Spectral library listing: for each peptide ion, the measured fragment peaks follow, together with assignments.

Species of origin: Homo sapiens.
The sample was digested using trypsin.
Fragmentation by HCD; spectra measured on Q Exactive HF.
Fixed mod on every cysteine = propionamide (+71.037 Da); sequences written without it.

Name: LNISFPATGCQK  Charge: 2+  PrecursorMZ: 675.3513
(110.071,3)
(120.081,10) = F immonium
(129.102,4) = y1-H2O
(130.086,2) = y1-NH3
(136.076,3)
(141.103,2) = internal-PA-CO
(147.113,2) = y1
(169.097,2) = internal-PA
(169.133,3)
(175.118,2)
(183.113,7) = internal-IS-H2O
(197.128,3)
(200.140,12) = a2
(201.123,5) = internal-IS
(205.461,2)
(205.479,2)
(207.113,2) = internal-SF-CO
(211.108,10) = b2-NH3
(228.135,69) = b2
(235.109,2) = internal-SF
(258.145,2) = y2-NH3
(270.146,1) = internal-PAT
(275.172,2) = y2
(297.157,7) = internal-NIS-H2O
(313.154,3)
(313.225,2) = a3
(315.167,4) = internal-NIS
(330.182,9) = internal-ISF-H2O
(341.220,7) = b3
(348.194,2) = internal-ISF
(379.183,2) = y7-H2O²⁺
(383.229,2)
(388.191,4) = y7²⁺
(393.211,6)
(394.220,2)
(410.239,7) = b4-H2O
(411.226,4) = b4-NH3
(428.250,4) = b4
(443.270,2)
(444.227,8)
(449.217,4) = y3
(461.724,2) = y8²⁺
(462.233,3) = internal-NISF
(473.218,2)
(501.211,2) = internal-PATGC
(506.241,11) = y4
(512.288,2)
(524.242,2)
(530.303,2)
(589.280,2) = y5-H2O
(607.288,15) = y5
(629.269,4) = internal-PATGCQ
(647.279,3)
(678.326,7) = y6
(740.338,2)
(757.367,4) = y7-H2O
(758.355,4) = y7-NH3
(775.377,100) = y7
(904.430,2) = y8-H2O
(922.447,24) = y8
(925.484,3)
(926.477,5)
(1009.477,34) = y9
(1122.563,13) = y10
Estimated confidence: high

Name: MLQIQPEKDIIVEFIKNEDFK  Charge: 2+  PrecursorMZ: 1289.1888
(217.137,13) = a2
(242.150,19) = internal-LQ
(245.132,11) = b2
(294.181,11) = y2
(353.183,6)
(370.211,11) = internal-QIQ
(373.191,90) = b3
(458.282,9) = a4
(486.277,30) = b4
(501.250,7)
(503.303,7)
(538.250,7) = y4
(614.335,16) = b5
(652.295,27) = y5
(696.399,7) = internal-PEKDII
(780.391,30) = y6
(795.468,10)
(893.480,13) = y7
(894.463,7)
(924.508,9)
(982.528,18) = y16²⁺
(1037.554,8) = y17-H2O²⁺
(1038.044,19) = y17-NH3²⁺
(1040.546,21) = y8
(1071.578,12)
(1083.556,14) = b9
(1085.577,9)
(1103.107,7) = y18²⁺
(1142.615,17) = b19²⁺
(1143.101,25)
(1143.589,13)
(1158.625,9) = y19-NH3²⁺
(1159.112,8)
(1169.589,19) = y9
(1184.658,14)
(1196.637,13) = b10
(1225.644,8)
(1268.654,23) = y10
(1271.649,8)
(1280.179,14) = precursor-H2O²⁺
(1280.675,35) = precursor-NH3²⁺
(1281.661,12)
(1309.718,10) = b11
(1310.741,6)
(1312.740,6)
(1381.741,16) = y11
(1408.788,10) = b12
(1494.827,14) = y12
(1495.811,9)
(1537.833,9) = b13
(1538.816,7)
(1555.848,6)
(1609.852,15) = y13
(1670.865,13)
(1684.893,7) = b14
(1737.951,10) = y14
(1738.922,8)
(1797.990,9) = b15
(1946.033,8) = y16-H2O
(1947.023,13) = y16-NH3
(1964.039,100) = y16
(2075.079,18) = y17-NH3
(2092.097,8) = y17
(2205.224,6)
Estimated confidence: high

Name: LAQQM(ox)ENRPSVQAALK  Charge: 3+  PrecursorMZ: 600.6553
(129.102,20) = y1-H2O
(130.086,9) = y1-NH3
(136.076,10)
(147.113,21) = y1
(157.134,34) = a2
(159.113,15)
(173.128,6)
(175.119,9)
(183.076,4)
(185.129,20) = b2
(187.108,13)
(200.103,5)
(201.123,6)
(205.458,4)
(240.098,5)
(257.124,4)
(260.197,18) = y2
(270.145,32)
(272.171,6)
(288.156,21)
(313.188,6) = b3
(331.234,4) = y3
(341.218,6)
(342.203,9)
(369.215,13)
(373.280,4)
(402.269,4) = y4
(406.698,20)
(502.241,7)
(511.945,4)
(512.273,7)
(527.933,4)
(533.278,14)
(542.319,12) = y10²⁺
(551.276,7)
(586.291,9)
(591.333,5)
(591.802,4)
(606.837,10) = y11²⁺
(648.352,8) = y12-CH4SO²⁺
(669.813,6)
(678.819,5)
(680.353,14) = y12²⁺
(703.387,4)
(703.871,4)
(704.371,6)
(712.390,16) = y13-CH4SO²⁺
(712.881,9)
(715.334,4)
(735.377,8) = y13-H2O²⁺
(735.871,15) = y13-NH3²⁺
(744.384,31) = y13²⁺
(767.410,4)
(767.902,13)
(776.419,16) = y14-CH4SO²⁺
(799.903,19) = y14-NH3²⁺
(808.414,25) = y14²⁺
(811.931,16) = y15-CH4SO²⁺
(812.390,100)
(813.382,54)
(826.410,5)
(843.938,22) = y15²⁺
(911.452,5)
(1012.508,10)
Estimated confidence: high

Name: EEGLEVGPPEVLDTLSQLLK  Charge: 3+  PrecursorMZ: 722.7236
(157.134,17)
(159.092,22)
(173.128,18)
(175.119,47)
(183.113,19)
(187.070,16)
(187.143,20) = y3²⁺
(199.180,22)
(201.123,50)
(215.139,21)
(228.134,24)
(229.119,23)
(233.165,27)
(241.081,23) = b2-H2O
(243.134,21)
(260.197,29) = y2
(261.159,16)
(300.156,23) = internal-EGL
(303.377,16)
(312.156,19)
(324.155,33) = internal-PPE
(329.183,19) = internal-LSQ
(333.124,31)
(344.914,17)
(360.924,27)
(362.922,27)
(381.178,25) = internal-GPPE
(383.191,32) = internal-EVGP
(411.186,27) = b4-H2O
(462.166,67)
(480.245,25)
(540.229,21) = b5-H2O
(558.242,19) = b5
(561.239,19)
(588.373,66) = y5
(589.369,23)
(639.281,30)
(657.304,19) = b6
(658.333,19)
(696.324,21) = b7-H2O
(701.331,18)
(701.454,30) = y6
(702.005,16)
(703.378,36)
(708.356,30)
(714.336,25) = b7
(726.912,34) = y13²⁺
(727.423,24)
(752.355,22)
(772.306,57)
(802.510,40) = y7
(846.439,24)
(885.394,63)
(886.409,23)
(917.537,100) = y8
(984.478,30)
(988.519,17)
(1016.447,32)
(1030.614,52) = y9
(1037.479,39) = b10
(1075.511,23)
(1129.682,19) = y10
(1136.552,35) = b11
(1355.778,27) = y12
Estimated confidence: high

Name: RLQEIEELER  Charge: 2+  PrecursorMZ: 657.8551
(101.071,14) = Q immonium
(102.055,18) = E immonium
(110.072,26)
(112.087,8) = R-NH3 immonium
(115.087,6)
(120.081,15)
(127.087,5)
(129.102,31)
(130.087,8)
(136.076,13)
(147.113,16)
(155.081,7)
(157.109,10) = y1-H2O
(157.133,10)
(158.092,9) = y1-NH3
(159.092,6)
(169.133,7)
(175.119,71) = y1
(185.129,8)
(197.128,7)
(201.087,6)
(201.124,6)
(215.139,6)
(225.170,5)
(244.166,12)
(255.145,6)
(269.124,7)
(272.172,7)
(287.135,8) = y2-NH3
(298.106,6)
(330.132,5)
(417.246,16) = y3
(420.207,6)
(430.248,12)
(515.266,8)
(527.303,10)
(546.287,14) = y4
(571.321,13)
(584.826,13)
(593.305,12)
(640.372,9) = b5
(648.367,10)
(648.854,17) = precursor-H2O²⁺
(649.344,100) = precursor-NH3²⁺
(705.359,6)
(734.387,11)
(762.359,5)
(769.420,16) = b6
(773.422,6)
(788.412,13) = y6
(833.409,16)
(871.439,7)
(898.463,30) = b7
(899.448,9) = y7-H2O
(915.486,22)
(917.455,5) = y7
(1011.548,12) = b8
(1029.523,8)
(1045.513,9) = y8
(1071.600,7)
(1112.587,10) = a9
(1140.589,31) = b9
(1158.600,18) = y9
(1255.649,7)
Estimated confidence: high